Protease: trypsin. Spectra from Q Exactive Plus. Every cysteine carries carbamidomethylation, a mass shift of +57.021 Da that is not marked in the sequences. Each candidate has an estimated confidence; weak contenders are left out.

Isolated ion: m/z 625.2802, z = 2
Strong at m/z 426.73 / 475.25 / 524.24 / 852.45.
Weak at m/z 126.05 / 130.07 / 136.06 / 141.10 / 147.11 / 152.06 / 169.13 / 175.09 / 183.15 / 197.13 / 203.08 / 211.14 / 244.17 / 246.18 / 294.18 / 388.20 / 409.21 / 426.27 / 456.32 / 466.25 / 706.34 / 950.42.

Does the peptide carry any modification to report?
Yes, this peptide carries phosphorylation on S9.

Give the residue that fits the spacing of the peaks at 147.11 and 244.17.
The two peaks differ by 97.06; this matches proline (P), residue mass 97.05.

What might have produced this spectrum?
#1 MAPPVDDLS[+79.9663]PK - almost certain

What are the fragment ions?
{"147.11": "y1 +K", "244.17": "y2 +P", "950.42": "y8", "203.08": "b2 +MA", "426.27": "y4-H3PO4", "852.45": "y8-H3PO4", "426.73": "y8-H3PO4++", "475.25": "y9-H3PO4++", "175.09": "a2", "169.13": "int(PV-CO)", "197.13": "int(PV)", "294.18": "int(PPV)", "409.21": "int(PPVD)"}

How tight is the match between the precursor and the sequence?
Computed m/z 625.2803, giving -0.2 ppm error.

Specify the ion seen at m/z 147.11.
m/z 147.11 is assigned as y1, that is, the last residue (K), charge 1+.